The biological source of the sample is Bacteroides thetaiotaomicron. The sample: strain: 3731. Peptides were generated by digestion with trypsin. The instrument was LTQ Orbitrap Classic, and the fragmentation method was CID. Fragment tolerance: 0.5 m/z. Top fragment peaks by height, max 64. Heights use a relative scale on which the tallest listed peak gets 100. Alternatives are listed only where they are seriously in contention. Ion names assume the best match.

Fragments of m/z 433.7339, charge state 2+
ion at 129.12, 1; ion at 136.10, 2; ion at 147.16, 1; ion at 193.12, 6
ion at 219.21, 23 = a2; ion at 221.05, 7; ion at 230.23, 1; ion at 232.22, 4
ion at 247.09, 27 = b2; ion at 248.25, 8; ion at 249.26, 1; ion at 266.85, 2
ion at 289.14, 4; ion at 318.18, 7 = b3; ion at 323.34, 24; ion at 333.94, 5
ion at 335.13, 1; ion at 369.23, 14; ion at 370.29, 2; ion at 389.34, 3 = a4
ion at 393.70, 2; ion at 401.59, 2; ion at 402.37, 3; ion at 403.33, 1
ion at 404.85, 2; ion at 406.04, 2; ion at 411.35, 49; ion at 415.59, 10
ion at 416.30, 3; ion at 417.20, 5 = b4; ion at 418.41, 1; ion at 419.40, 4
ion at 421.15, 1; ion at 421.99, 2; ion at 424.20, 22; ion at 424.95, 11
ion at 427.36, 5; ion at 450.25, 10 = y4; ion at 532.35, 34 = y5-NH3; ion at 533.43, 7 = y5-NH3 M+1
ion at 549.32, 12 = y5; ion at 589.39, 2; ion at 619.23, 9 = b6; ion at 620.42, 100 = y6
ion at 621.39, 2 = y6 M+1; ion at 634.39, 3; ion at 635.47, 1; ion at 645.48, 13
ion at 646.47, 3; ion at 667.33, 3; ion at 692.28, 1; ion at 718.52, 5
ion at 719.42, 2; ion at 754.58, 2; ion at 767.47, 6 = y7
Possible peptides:
- VFAVSDTK, probability 99%
PTMs: none
Precursor error: -1.5 ppm
Share of listed intensity explained: 51%
Cleavages seen: 5 of 7
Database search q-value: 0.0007
Measured neutral mass: 865.453 Da
Order not shown by the fragments: S5-D6, T7-K8